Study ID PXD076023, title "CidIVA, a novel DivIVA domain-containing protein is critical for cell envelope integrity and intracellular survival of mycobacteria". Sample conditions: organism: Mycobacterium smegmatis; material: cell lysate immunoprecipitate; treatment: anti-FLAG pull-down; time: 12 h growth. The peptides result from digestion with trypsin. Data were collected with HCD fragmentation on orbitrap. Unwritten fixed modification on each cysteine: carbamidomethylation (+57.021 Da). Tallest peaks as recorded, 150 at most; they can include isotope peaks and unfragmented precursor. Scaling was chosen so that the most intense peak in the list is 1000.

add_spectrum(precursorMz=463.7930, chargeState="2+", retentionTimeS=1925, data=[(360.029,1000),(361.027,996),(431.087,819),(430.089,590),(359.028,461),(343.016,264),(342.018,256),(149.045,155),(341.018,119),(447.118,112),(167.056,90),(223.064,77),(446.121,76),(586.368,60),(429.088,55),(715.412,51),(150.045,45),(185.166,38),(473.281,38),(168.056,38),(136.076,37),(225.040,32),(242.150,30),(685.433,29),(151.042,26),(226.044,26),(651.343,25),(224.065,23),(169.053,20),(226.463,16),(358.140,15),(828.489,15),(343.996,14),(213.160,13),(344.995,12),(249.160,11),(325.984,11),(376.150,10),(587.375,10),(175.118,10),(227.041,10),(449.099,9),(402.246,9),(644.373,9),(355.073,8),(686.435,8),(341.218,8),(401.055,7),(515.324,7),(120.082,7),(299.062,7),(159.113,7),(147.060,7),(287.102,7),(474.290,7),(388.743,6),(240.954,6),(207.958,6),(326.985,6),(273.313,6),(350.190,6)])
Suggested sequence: AGLVLAVGAR
Confidence in the match: very likely, 90%
Modified residues: none | Formula: C41H75N13O11 | Bonds covered: 5 of 9 | Neutral mass: 925.571 Da | Order taken from the database: A1-L3, V7-A9
Interpreted peaks: 175.118 -> y1, 402.246 -> y4, 473.281 -> y5, 586.368 -> y6, 685.433 -> y7, 242.150 -> b3, 341.218 -> b4, 587.375 -> y6 iso1, 686.435 -> y7 iso1